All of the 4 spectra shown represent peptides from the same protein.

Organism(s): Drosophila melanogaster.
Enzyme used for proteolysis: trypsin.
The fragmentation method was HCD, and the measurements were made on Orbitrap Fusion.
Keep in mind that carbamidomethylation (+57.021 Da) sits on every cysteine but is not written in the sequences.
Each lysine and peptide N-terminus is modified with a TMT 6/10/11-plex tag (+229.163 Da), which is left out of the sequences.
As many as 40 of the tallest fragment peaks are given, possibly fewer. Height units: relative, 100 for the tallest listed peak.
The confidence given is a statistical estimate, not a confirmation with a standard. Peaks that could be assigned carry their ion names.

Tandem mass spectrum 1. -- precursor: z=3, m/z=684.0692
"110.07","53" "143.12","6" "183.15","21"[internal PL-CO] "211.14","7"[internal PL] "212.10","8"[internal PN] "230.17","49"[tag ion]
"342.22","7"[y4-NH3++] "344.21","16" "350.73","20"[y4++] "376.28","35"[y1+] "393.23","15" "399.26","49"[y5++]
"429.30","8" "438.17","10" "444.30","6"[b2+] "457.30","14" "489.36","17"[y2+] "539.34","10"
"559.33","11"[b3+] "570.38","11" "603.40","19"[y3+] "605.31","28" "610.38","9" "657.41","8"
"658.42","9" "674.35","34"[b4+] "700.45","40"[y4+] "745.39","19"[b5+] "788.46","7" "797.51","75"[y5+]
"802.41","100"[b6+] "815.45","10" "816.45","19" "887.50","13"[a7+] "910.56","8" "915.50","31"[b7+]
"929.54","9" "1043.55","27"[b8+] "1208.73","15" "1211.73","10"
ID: TIDDAGLQPLPPNLK
Conf.: almost certain

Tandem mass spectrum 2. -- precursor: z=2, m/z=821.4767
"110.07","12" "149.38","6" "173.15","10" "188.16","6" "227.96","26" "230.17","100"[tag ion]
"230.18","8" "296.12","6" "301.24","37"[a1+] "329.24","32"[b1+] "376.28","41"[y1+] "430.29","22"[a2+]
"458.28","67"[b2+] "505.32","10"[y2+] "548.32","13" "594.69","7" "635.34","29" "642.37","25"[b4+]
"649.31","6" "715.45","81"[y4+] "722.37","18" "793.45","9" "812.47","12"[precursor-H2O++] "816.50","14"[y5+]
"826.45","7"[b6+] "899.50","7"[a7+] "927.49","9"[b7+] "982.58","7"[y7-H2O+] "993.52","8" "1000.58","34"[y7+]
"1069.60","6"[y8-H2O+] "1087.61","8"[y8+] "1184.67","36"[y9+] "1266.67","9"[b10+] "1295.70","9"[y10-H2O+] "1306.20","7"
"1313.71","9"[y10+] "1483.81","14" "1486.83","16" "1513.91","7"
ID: VEPSPSTPLEK
Conf.: almost certain

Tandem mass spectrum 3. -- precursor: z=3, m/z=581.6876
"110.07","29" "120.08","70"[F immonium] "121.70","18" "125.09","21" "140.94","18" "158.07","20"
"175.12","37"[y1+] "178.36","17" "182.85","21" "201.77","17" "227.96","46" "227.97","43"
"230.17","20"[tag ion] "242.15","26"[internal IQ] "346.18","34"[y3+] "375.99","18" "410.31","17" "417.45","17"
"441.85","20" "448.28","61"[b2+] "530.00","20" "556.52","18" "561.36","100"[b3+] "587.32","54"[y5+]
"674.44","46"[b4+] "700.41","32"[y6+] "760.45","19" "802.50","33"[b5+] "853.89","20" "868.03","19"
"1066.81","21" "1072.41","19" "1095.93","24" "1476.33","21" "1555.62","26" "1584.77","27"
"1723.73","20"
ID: FAIIQLQLLQGNR
Conf.: almost certain

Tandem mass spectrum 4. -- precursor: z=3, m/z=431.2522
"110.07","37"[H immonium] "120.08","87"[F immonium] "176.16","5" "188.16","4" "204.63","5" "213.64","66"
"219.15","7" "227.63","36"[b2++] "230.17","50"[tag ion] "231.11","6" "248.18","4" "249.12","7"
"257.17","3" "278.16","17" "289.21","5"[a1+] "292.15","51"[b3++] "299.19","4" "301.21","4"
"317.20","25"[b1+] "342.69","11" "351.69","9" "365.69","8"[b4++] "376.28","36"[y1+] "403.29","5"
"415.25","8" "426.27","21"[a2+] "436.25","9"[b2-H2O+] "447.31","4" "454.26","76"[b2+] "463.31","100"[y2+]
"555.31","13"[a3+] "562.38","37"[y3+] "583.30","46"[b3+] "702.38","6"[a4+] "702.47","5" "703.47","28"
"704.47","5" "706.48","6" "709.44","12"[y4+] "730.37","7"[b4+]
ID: SHEFVSK
Conf.: almost certain

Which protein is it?
Signal recognition particle subunit SRP72 (Srp72, Q5BHY9).

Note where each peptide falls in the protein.
TIDDAGLQPLPPNLK (97-111), SHEFVSK (364-370), FAIIQLQLLQGNR (371-383), VEPSPSTPLEK (535-545).

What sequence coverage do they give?
Together they cover 46 out of 650 residues (7%).